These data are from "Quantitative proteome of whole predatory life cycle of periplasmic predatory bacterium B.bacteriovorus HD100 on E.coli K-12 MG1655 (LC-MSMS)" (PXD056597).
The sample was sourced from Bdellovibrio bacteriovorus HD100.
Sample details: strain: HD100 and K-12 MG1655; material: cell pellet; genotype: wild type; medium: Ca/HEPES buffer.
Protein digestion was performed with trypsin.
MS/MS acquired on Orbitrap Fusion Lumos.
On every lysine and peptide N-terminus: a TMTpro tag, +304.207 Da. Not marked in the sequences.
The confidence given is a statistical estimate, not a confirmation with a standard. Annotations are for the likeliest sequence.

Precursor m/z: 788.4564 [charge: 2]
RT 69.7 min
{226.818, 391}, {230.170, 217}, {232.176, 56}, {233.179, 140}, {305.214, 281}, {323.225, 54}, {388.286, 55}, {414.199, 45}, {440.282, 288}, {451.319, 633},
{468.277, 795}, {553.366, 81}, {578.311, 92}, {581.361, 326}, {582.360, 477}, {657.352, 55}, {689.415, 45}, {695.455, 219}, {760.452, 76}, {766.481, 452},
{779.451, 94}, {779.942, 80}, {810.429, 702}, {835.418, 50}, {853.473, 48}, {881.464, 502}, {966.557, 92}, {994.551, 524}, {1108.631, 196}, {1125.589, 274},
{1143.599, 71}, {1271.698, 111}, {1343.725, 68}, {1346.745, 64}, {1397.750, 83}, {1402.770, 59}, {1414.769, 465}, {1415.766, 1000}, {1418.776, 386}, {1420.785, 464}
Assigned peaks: 451.319 [y1+], 582.360 [y2+], 766.481 [y4+], 1108.631 [y7+], 468.277 [b1+], 581.361 [b2+], 810.429 [b4+], 881.464 [b5+], 994.551 [b6+], 1125.589 [b7+], 440.282 [a1+], 553.366 [a2+], 853.473 [a5+], 966.557 [a6+], 779.451 [parent-H2O++], 779.942 [parent-NH3++], 414.199 [int INDA], 305.214 [whole tag]
Leading candidate: YINDALMK
Posterior probability: 0.99
Lower-ranked matches: none
Molecular formula: C59[13C]14H120N12[15N]4O19S
Theoretical neutral mass: 1574.8987 Da
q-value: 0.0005
Protein match: PLD phosphodiesterase domain-containing protein (Bd3603, Q6MHE6)
Location: 511-518
Measured neutral mass: 1574.898 Da